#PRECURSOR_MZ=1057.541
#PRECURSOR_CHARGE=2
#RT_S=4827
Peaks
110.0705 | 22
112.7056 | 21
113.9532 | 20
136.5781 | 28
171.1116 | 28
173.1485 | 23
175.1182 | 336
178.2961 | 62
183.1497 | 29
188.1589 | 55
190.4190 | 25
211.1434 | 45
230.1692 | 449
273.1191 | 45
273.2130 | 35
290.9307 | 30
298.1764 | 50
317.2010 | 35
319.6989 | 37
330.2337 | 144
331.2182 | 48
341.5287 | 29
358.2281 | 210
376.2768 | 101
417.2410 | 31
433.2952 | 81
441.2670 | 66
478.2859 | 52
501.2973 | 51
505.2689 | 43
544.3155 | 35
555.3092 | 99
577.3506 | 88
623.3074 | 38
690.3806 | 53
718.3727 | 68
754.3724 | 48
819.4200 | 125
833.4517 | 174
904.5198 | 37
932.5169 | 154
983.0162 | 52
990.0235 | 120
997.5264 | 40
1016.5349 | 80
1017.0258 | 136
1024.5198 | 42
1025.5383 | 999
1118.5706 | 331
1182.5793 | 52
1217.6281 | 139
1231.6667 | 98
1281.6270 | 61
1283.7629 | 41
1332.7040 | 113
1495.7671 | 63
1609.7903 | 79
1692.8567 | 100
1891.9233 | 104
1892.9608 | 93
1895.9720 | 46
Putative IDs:
- [TMT6plex]-QM[Oxidation]NYTIGEVPISFVDR, confident
PTMs: a TMT 6/10/11-plex tag on the N-terminus and oxidation on M2 | Formula: C91[13C]4H149N22[15N]O29S | Calculated mass: 2113.0717 Da | Intensity explained: 68% | Bonds covered: 10 of 15 | Protein: Dolichol-phosphate mannosyltransferase subunit 1 (Dpm1, O70152) | Protein positions: 219-234 | Organism: Mus musculus | Measured neutral mass: 2113.067 Da | Order taken from the database: G7-E8, P10-I11, S12-D15
Fragment assignments:
175.1182,y1
623.3074,y5
833.4517,y7
932.5169,y8
1118.5706,y10
1231.6667,y11
1332.7040,y12
1495.7671,y13
1609.7903,y14
358.2281,b1
505.2689,b2
1182.5793,b8
1281.6270,b9
273.1191,y2-NH3
1692.8567,y15-CH4SO
441.2670,b2-CH4SO
555.3092,b3-CH4SO
718.3727,b4-CH4SO
819.4200,b5-CH4SO
1217.6281,b9-CH4SO
330.2337,a1
1025.5383,p-CH4SO^2+
298.1764,PIS internal
230.1692,cleaved tag

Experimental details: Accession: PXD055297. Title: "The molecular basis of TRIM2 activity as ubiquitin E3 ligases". Species listed for the study: Homo sapiens and Mus musculus. Experimental condition: method: TMT isobaric labelling, high pH reversed-phase fractionation, nanoLC-MS/MS DDA; fraction: fraction 11. Digestion was done with trypsin. The method of fragmentation was HCD.